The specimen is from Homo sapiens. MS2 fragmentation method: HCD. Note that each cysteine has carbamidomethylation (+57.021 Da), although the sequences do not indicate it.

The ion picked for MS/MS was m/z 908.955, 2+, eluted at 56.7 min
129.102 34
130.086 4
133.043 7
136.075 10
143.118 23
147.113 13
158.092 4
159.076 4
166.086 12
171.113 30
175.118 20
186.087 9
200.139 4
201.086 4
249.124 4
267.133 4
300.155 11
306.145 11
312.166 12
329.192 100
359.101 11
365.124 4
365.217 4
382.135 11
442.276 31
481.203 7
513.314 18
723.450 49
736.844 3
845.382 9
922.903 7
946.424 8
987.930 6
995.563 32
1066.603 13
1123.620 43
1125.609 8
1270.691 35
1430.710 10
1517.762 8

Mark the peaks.
175.118: y1 +R; 329.192: y3 +PG; 442.276: y4 +L; 513.314: y5 +A; 723.450: y7 +PL; 995.563: y10 +SGQ; 1066.603: y11 +A; 1123.620: y12 +G; 1270.691: y13 +F; 1430.710: y14 +C; 1517.762: y15 +S; 171.113: b2 +AV; 300.155: b3 +E; 158.092: y1-NH3; 312.166: y3-NH3; 143.118: a2; 159.076: AS internal; 186.087: GQ internal; 365.124: CFG internal; 133.043: imm C(cam)

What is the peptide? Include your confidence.
AVESCFGASGQPLALPGR (99%)

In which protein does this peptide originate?
Pleckstrin homology domain-containing family F member 1 (PLEKHF1, Q96S99), residues 17 to 34.